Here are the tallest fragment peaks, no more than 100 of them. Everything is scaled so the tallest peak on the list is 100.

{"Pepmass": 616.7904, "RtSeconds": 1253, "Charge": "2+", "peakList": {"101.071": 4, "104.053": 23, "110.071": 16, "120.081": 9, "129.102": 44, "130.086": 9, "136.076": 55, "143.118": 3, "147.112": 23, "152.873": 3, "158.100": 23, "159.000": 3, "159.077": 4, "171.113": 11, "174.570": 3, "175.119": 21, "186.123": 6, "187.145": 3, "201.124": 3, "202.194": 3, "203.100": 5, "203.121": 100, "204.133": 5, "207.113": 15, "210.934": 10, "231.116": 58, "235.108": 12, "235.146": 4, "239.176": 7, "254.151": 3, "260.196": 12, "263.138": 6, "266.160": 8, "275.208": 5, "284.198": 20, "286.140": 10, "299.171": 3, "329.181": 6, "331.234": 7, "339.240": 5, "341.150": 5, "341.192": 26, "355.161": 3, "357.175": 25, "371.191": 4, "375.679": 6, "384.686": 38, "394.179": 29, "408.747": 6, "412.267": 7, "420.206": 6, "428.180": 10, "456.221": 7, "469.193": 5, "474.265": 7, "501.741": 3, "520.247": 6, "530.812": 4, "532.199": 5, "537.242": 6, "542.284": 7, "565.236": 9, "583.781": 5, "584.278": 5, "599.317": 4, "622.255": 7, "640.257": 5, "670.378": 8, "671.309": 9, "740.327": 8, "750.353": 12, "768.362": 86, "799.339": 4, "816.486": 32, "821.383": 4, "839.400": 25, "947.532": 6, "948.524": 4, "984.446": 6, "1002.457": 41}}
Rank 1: MVYAPSQDHGK
How sure: high, 99%
Modified residues: none
Theoretical neutral mass: 1231.5656 Da
Precursor mass error: +0.6 ppm
Intensity explained: 67%
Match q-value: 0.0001
Stretches of unproven order: M1-V2
Peaks accounted for:
203.121	a2
768.362	y7
231.116	b2
136.076	immonium Y
129.102	y1-H2O
1002.457	y9
384.686	y7(2+)
394.179	b3
341.192	y3
839.400	y8
147.112	y1
104.053	immonium M
110.071	immonium H
207.113	int YA-CO
750.353	y7-H2O
235.108	int YA
428.180	int PSQD
130.086	y1-NH3
565.236	int PSQDH
671.309	y6
456.221	y4
622.255	int PSQDHG
263.138	int VY
375.679	y7-H2O(2+)
186.123	y2-H2O
420.206	y8(2+)
984.446	y9-H2O
584.278	y5
204.133	y2
101.071	immonium Q
235.146	int VY-CO
821.383	y8-H2O
501.741	y9(2+)

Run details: Enzyme: trypsin. Data were collected on Q Exactive HF.